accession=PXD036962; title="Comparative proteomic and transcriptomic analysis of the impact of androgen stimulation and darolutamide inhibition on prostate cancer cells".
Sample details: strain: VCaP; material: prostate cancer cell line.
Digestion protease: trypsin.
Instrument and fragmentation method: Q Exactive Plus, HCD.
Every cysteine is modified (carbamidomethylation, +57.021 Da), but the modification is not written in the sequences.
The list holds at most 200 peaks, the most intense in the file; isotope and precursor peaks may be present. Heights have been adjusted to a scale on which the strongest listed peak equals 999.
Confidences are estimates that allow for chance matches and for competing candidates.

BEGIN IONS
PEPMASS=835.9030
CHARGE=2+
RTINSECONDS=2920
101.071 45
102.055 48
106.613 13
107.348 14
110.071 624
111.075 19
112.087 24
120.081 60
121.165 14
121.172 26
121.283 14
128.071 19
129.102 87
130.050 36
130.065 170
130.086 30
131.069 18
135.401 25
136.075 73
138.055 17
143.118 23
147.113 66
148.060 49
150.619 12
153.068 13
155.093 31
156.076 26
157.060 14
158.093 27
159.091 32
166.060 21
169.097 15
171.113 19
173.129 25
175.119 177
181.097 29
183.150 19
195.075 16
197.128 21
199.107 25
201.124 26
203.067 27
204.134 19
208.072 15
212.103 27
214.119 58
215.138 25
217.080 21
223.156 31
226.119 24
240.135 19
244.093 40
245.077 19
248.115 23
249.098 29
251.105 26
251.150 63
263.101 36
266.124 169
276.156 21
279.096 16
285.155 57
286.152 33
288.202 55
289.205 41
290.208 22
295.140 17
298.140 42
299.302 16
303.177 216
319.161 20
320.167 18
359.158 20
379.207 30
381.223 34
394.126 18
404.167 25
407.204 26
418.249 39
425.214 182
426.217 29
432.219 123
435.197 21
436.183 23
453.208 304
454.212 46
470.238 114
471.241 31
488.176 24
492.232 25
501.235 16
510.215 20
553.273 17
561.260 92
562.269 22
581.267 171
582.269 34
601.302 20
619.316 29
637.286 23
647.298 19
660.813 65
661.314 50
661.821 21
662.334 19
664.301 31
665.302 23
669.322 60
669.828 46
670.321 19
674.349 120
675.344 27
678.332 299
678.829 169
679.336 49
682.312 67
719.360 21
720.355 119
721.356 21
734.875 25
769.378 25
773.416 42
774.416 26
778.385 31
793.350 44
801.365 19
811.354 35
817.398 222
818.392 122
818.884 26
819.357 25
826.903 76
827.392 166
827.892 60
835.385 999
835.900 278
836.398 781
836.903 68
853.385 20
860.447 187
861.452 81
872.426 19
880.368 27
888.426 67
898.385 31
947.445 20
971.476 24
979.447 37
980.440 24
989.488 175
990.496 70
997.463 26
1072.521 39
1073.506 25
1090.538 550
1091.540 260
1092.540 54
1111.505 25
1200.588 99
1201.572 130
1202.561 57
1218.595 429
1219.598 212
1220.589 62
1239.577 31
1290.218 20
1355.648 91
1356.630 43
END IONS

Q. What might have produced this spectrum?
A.
1) DSLHQTESVLEEQR, 99%

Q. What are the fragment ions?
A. 101.071 = Q immonium; 102.055 = E immonium; 110.071 = H immonium; 111.075 = H immonium 13C; 112.087 = R-NH3 immonium; 158.093 = y1-NH3; 173.129 = int SL-CO; 175.119 = y1; 201.124 = int SL; 203.067 = b2; 217.080 = int ES; 223.156 = int LH-CO; 251.150 = int LH; 266.124 = int HQ; 286.152 = y2-NH3; 298.140 = b3-H2O; 303.177 = y2; 359.158 = int QTE; 379.207 = int LHQ; 425.214 = a4; 426.217 = a4 13C; 432.219 = y3; 435.197 = b4-H2O; 453.208 = b4; 454.212 = b4 13C; 471.241 = int VLEE; 553.273 = a5; 561.260 = y4; 562.269 = y4 13C; 581.267 = b5; 582.269 = b5 13C; 664.301 = b6-H2O; 665.302 = b6-H2O 13C; 669.322 = y11-H2O++; 669.828 = y11-H2O++ 13C; 674.349 = y5; 678.332 = y11++; 678.829 = y11++ 13C; 679.336 = y11++ 13C2; 682.312 = b6; 734.875 = y12++; 769.378 = y13-H2O++; 773.416 = y6; 774.416 = y6 13C; 778.385 = y13++; 793.350 = b7-H2O; 811.354 = b7; 826.903 = precursor-H2O++; 827.392 = precursor-NH3++; 827.892 = precursor-NH3++ 13C; 835.900 = precursor++; 860.447 = y7; 861.452 = y7 13C; 880.368 = b8-H2O; 898.385 = b8; 971.476 = y8-H2O; 979.447 = b9-H2O; 989.488 = y8; 990.496 = y8 13C; 997.463 = b9; 1072.521 = y9-H2O; 1073.506 = y9-NH3; 1090.538 = y9; 1091.540 = y9 13C; 1092.540 = y9 13C2; 1200.588 = y10-H2O; 1201.572 = y10-NH3; 1218.595 = y10; 1219.598 = y10 13C; 1239.577 = b11; 1355.648 = y11